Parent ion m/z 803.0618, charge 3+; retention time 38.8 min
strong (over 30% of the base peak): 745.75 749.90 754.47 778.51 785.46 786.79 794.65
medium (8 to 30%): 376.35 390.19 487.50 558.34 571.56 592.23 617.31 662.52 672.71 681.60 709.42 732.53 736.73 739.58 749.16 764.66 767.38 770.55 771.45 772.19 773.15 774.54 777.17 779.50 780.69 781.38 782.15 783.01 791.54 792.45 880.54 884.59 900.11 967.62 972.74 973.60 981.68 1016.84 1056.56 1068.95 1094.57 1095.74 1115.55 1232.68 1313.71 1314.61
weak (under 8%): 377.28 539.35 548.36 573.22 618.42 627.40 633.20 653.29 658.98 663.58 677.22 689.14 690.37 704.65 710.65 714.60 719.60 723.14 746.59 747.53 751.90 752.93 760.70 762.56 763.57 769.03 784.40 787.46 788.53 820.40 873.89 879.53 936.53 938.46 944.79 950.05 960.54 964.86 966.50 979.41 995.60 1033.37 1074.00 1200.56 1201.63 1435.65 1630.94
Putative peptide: (tmt)-EEEPGLGDSGIQSTPGSGHAPR, strong, 90%
Theoretical neutral mass: 2406.1614 Da; Precursor error: +0.9 ppm; Bonds covered: 14 of 21; Protein match: Palmitoyltransferase ZDHHC5 (ZDHHC5, Q9C0B5); Protein positions: 561-582; Precursor neutral mass: 2406.164 Da
What each peak is: 778.51 -> y8; 771.45 -> b5; 1068.95 -> b20(2+); 884.59 -> b6; 1313.71 -> b11; 617.31 -> b3; 681.60 -> y7; 1314.61 -> b11 M+1; 1056.56 -> b8; 1094.57 -> y11; 714.60 -> b4; 879.53 -> y9; 633.20 -> y13(2+); 762.56 -> y16(2+); 966.50 -> y10; 1200.56 -> b10; 960.54 -> y20(2+)

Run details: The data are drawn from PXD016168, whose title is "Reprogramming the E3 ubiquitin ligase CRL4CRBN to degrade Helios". Taxon: Homo sapiens. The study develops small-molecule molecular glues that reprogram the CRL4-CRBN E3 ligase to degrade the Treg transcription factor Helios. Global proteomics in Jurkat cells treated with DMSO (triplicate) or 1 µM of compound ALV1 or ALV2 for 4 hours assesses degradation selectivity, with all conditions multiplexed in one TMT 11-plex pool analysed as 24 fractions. The sample: run type: fraction series; strain: Jurkat; material: cells; health: T-cell acute lymphoblastic leukemia cell line; time: 4 hours; tmt channels: vehicle (DMSO) x3, ALV1 1 µM, ALV2 1 µM; fraction: 21. Enzyme used for proteolysis: trypsin. Fragmentation: CID; instrument: Orbitrap Fusion Lumos. Fragment tolerance: 0.5 m/z.